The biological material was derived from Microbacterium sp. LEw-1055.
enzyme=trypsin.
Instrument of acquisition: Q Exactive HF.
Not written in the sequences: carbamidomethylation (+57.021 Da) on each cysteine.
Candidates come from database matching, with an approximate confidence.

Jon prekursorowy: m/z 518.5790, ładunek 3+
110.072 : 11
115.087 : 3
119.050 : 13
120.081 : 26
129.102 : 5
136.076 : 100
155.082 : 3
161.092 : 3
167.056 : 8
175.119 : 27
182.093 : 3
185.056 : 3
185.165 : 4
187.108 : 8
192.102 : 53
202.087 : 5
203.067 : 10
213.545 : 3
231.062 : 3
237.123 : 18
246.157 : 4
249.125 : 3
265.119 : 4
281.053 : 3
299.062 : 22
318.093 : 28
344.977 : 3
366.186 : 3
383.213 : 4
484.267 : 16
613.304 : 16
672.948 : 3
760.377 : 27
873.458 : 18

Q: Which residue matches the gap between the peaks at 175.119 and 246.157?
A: Gap of 71.038 observed, consistent with residue mass 71.037 for alanine (A).

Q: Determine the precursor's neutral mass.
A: Multiplying (m/z − 1.00728) by 3 gives a neutral mass of 1552.715 Da.

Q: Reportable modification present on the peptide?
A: None to report.

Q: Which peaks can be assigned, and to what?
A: y1 +R 175.119, y2 +A 246.157, y3 +H 383.213, y4 +T 484.267, y5 +E 613.304, y6 +F 760.377, y7 +L 873.458, b2 +YT 265.119, y3-NH3 366.186, a2 237.123, int SD-H2O 185.056, int SD 203.067, int DD 231.062, int SDD 318.093, imm(H) 110.072, imm(F) 120.081, imm(Y) 136.076

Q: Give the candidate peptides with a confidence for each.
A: YTSDDVLFETHAR
How sure: 99%
Other possibilities: -